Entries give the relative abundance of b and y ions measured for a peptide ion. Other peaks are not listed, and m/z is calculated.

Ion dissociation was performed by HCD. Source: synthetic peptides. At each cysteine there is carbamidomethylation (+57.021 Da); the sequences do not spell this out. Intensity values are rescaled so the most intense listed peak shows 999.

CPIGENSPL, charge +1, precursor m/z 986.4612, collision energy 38
• 229.155 → 480 y2,
• 258.091 → 190 b2,
• 316.187 → 60 y3,
• 371.175 → 999 b3,
• 428.196 → 170 b4,
• 557.239 → 110 b5,
• 671.282 → 20 b6,
• 758.314 → 20 b7

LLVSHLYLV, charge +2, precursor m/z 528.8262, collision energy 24
• 118.086 → 440 y1,
• 227.175 → 460 b2,
• 231.170 → 460 y2,
• 326.244 → 10 b3,
• 394.234 → 10 y3,
• 413.745 → 180 b7^2,
• 415.742 → 20 y7^2,
• 470.287 → 170 b8^2,
• 472.284 → 20 y8^2,
• 550.335 → 30 b5,
• 644.377 → 20 y5,
• 663.419 → 140 b6,
• 731.409 → 140 y6,
• 826.482 → 999 b7,
• 830.477 → 719 y7,
• 939.566 → 729 b8,
• 943.561 → 110 y8

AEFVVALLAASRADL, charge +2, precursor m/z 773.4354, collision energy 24
• 132.102 → 739 y1,
• 201.087 → 200 b2,
• 348.155 → 410 b3,
• 447.224 → 360 b4,
• 474.267 → 320 y4,
• 546.292 → 260 b5,
• 561.299 → 529 y5,
• 617.329 → 320 b6,
• 632.336 → 619 y6,
• 703.373 → 999 y7,
• 707.888 → 430 b14^2,
• 730.413 → 659 b7,
• 816.457 → 679 y8,
• 843.497 → 220 b8,
• 914.535 → 190 b9,
• 929.541 → 380 y9,
• 985.572 → 130 b10,
• 1000.579 → 629 y10,
• 1099.647 → 450 y11,
• 1299.742 → 260 b13

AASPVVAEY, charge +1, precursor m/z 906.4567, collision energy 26
• 230.114 → 30 b3,
• 311.124 → 50 y2,
• 327.166 → 40 b4,
• 382.161 → 20 y3,
• 426.235 → 519 b5,
• 481.229 → 150 y4,
• 525.303 → 999 b6,
• 596.340 → 649 b7,
• 677.350 → 739 y6,
• 725.383 → 589 b8,
• 764.383 → 190 y7

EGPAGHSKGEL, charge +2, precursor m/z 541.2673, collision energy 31
• 132.102 → 180 y1,
• 187.071 → 250 b2,
• 284.124 → 90 b3,
• 318.166 → 80 y3,
• 335.680 → 130 y6^2,
• 364.190 → 90 y7^2,
• 382.688 → 200 b8^2,
• 399.709 → 70 y8^2,
• 411.199 → 190 b9^2,
• 446.261 → 210 y4,
• 448.235 → 999 y9^2,
• 475.720 → 390 b10^2,
• 476.746 → 649 y10^2,
• 533.293 → 400 y5,
• 549.242 → 90 b6,
• 670.352 → 290 y6,
• 727.373 → 500 y7,
• 798.410 → 240 y8,
• 821.390 → 130 b9,
• 895.463 → 110 y9,
• 950.433 → 130 b10